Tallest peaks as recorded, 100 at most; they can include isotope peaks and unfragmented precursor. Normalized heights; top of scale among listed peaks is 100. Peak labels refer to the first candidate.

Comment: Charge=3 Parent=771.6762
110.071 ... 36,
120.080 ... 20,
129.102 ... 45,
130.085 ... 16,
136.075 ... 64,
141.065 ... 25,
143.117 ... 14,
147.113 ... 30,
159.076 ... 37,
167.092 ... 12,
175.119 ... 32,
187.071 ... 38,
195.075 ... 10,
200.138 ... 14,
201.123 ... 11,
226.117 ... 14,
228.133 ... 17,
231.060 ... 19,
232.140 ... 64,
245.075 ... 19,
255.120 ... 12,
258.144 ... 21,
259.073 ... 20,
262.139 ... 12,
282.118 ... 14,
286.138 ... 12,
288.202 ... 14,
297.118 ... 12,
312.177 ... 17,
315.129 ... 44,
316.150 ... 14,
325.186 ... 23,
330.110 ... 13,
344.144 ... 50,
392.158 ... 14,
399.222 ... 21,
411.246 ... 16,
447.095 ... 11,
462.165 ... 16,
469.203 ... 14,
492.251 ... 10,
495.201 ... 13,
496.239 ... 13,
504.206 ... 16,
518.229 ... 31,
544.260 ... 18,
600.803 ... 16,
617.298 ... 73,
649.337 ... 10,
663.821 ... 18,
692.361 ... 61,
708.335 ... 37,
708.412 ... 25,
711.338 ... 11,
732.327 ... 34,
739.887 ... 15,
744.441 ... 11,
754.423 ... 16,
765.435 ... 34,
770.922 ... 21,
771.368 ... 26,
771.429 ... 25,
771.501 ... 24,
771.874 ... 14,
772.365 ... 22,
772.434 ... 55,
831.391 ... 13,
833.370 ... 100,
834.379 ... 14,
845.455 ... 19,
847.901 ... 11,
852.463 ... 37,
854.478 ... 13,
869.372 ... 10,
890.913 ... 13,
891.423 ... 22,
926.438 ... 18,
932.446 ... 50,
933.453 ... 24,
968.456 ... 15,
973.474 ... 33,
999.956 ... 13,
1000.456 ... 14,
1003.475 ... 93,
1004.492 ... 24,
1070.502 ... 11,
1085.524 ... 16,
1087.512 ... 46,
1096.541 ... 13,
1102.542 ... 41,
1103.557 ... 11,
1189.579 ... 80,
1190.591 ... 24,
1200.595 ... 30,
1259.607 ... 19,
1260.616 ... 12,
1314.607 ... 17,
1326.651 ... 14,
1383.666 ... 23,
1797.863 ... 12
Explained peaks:
110.07  immonium H
120.08  immonium F
136.08  immonium Y
159.08  a2+
175.12  y1+
187.07  b2+
201.12  VT internal
232.14  y2+
258.14  SVA internal
282.12  GHS internal
297.12  b3-H2O+
315.13  b3+
316.15  VTD internal
462.17  b4+
469.20  b5-CH4SO+
518.23  y5+
617.30  y6+
663.82  y13++
732.33  y7+
833.37  y8+
834.38  y8+ 13C
890.91  y17++
926.44  y18++
932.45  y9+
933.45  y9+ 13C
999.96  y19++
1000.46  y19++ 13C
1003.48  y10+
1085.52  y11-NH3+
1102.54  y11+
1189.58  y12+
1190.59  y12+ 13C
1326.65  y13+
1383.67  y14+
Top hit: GEQM[Oxidation]ASYFGHSVAVTDVNGDGR [firm]
Calculated monoisotopic mass: 2312.0128 Da
Precursor error: -2.6 ppm
Explained intensity: 46%
Bonds covered: 16 of 21
Source protein: Integrin alpha-IIb (ITGA2B, P08514)
Position in protein: 313-334
Taxon: Homo sapiens
Neutral mass: 2312.007 Da

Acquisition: The sample was prepared from Homo sapiens. Proteolysis: trypsin. Method used for fragmentation: HCD.